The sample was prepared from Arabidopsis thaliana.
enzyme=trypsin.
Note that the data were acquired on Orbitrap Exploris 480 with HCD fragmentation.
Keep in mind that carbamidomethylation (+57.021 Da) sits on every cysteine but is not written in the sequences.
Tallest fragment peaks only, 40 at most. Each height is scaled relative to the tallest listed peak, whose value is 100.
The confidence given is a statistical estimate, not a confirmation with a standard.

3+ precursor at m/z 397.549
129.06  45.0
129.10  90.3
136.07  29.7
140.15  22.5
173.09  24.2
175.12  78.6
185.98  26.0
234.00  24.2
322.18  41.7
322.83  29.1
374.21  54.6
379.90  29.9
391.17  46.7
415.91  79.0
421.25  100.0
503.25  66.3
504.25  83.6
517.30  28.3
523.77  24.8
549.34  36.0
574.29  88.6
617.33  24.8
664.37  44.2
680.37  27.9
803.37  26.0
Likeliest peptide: RM(ox)SLLAEAQR - 99%
Molecular formula: C48H87N17O16S
Bonds covered: 6 of 9
Measured neutral mass: 1189.625 Da
Order not fixed by the main ion series: R1-S3, A8-Q9
Ion assignments: 175.12: y1, 374.21: y3, 503.25: y4, 574.29: y5, 391.17: b3, 504.25: b4, 617.33: b5